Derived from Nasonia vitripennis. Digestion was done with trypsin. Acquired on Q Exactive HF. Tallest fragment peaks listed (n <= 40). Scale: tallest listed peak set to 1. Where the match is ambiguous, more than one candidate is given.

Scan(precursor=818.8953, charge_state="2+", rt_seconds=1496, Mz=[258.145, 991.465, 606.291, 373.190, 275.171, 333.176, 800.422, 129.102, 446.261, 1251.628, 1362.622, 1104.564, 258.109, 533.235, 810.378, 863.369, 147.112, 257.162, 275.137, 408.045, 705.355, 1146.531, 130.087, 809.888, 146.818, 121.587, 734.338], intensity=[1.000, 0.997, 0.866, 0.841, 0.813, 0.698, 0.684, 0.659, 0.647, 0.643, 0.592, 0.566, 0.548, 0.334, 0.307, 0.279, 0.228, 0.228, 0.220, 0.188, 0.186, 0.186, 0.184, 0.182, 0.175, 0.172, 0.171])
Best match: AGEQFIKENETDQK
ID confidence: 0.99
Chemical formula: C69H109N19O27; Monoisotopic mass: 1635.7740 Da; Matched intensity: 63%; Bonds covered: 9 of 13; Source protein: HEAT repeat-containing protein 2 (100124160, A0A7M7LV92); Location: 285-298; Protein's organism: Nasonia vitripennis; Stretches of unproven order: A1-E3, N9-E10, T11-D12
Annotated peaks: y1-H2O 129.102 | y1-NH3 130.087 | y1 147.112 | y2-H2O 257.162 | b3 258.109 | y2-NH3 258.145 | y2 275.171 | b5 533.235 | y6 734.338 | parent-H2O(2+) 809.888 | parent-NH3(2+) 810.378 | y7 863.369 | y8 991.465 | y9 1104.564 | b10 1146.531 | y10 1251.628 | b12 1362.622